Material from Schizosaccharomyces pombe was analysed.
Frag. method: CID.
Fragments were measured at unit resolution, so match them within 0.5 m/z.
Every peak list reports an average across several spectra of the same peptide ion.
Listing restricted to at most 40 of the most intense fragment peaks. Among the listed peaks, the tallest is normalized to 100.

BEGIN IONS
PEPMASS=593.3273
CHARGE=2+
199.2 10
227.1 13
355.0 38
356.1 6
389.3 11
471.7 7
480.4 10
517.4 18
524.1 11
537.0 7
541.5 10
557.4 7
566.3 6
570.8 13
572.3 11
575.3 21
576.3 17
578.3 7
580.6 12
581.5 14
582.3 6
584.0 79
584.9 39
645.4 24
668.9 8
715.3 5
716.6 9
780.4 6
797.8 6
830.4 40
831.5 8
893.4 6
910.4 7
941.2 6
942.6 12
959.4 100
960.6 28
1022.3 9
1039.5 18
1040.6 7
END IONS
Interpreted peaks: y3 (389.3); y4 (517.4); y5 (645.4); y6 (716.6); y7 (830.4); y8 (959.4); y8(2+) (480.4); y9(2+) (537.0); b2 (227.1); b5 (541.5); b8 (910.4); b9 (1039.5); y8-NH3 (942.6); b7-NH3 (780.4); b8-NH3 (893.4); a2 (199.2); precursor-H2O(2+) (584.0); y7 isotope (831.5); y8 isotope (960.6); b9 isotope (1040.6)
Likeliest peptide: LIENAQQLEK
P(correct): 99%
Formula: C51H88N14O18
Calculated mass: 1184.6401 Da
Bonds covered: 9 of 9
From protein: Probable 3-methyl-2-oxobutanoate hydroxymethyltransferase (SPAC5H10.09c, Q09672)
Protein's organism: Schizosaccharomyces pombe